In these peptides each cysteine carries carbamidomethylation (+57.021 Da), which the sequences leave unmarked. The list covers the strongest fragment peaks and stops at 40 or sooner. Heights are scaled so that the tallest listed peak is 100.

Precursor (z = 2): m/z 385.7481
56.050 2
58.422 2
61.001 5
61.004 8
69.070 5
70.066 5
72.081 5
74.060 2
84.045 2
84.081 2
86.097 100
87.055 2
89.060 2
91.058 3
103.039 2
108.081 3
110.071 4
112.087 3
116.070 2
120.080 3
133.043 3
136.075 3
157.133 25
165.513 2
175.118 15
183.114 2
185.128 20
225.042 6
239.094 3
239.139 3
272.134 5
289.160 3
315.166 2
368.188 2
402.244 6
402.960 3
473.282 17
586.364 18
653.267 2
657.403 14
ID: IALALNR (prob. 0.99)
Formula: C34H63N11O9; Calculated monoisotopic mass: 769.4810 Da; Matched intensity: 72%; Backbone bonds with an ion: 6 of 6; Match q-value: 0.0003; Protein: Protein transport protein Sec31A (Sec31a, Q9Z2Q1); Location: 503-509; Neutral mass: 769.482 Da
Fragment matches: imm(L/I) at 86.097 | a2 at 157.133 | b2 at 185.128 | y5 at 586.364 | y4 at 473.282 | y1 at 175.118 | y6 at 657.403 | y3 at 402.244 | y2-17 at 272.134 | y2 at 289.160 | imm(R-17) at 112.087 | imm(N) at 87.055

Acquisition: Source species: Rattus norvegicus. Recorded for this sample: material: bone marrow mesenchymal stem cells (lysate); pull-down: anti-IPO7 antibody; extract: immunoprecipitate. The digesting enzyme was trypsin. Measured on Q Exactive. Fragment m/z values are singly charged equivalents where a charge could be assigned, and as recorded otherwise.